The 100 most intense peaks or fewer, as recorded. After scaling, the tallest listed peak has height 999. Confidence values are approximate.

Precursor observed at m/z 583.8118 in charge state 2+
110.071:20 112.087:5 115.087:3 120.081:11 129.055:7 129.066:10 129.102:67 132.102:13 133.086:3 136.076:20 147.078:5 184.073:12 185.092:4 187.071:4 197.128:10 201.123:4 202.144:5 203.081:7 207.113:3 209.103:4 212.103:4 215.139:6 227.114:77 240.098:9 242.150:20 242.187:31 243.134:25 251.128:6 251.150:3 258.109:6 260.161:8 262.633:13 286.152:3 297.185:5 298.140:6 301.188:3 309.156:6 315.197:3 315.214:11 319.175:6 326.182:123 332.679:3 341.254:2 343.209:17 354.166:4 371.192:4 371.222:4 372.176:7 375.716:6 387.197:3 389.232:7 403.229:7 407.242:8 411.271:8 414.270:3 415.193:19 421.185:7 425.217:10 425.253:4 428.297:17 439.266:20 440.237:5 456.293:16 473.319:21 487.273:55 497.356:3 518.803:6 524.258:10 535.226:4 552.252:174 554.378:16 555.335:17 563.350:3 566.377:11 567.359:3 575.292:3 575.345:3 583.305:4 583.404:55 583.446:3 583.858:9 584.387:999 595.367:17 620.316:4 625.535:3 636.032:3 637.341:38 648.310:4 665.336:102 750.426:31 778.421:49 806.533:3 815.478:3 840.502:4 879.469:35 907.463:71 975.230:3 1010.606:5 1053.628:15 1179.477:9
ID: REEHLLEQL (very high)
Modifications: none
Calculated mass: 1165.6091 Da
Mass error: -0.1 ppm
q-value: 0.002
Neutral mass: 1165.609 Da
Marked peaks: 110.071 immonium H | 112.087 immonium R-NH3 | 132.102 y1 | 242.150 y2-H2O | 243.134 y2-NH3 | 260.161 y2 | 286.152 b2 | 371.192 y3-H2O | 372.176 y3-NH3 | 387.197 a3 | 415.193 b3 | 524.258 a4 | 535.226 b4-NH3 | 552.252 b4 | 637.341 a5 | 648.310 b5-NH3 | 665.336 b5 | 750.426 a6 | 778.421 b6 | 879.469 a7 | 907.463 b7

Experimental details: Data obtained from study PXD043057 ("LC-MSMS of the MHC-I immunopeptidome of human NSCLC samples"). Taxon: Homo sapiens. The sample: material: lung tumor tissue; clinical group: non-small cell lung carcinoma; extract: MHC class I immunoprecipitation (W6/32), eluted peptides. No enzymatic digestion preceded the measurement of these peptides. Measured on orbitrap.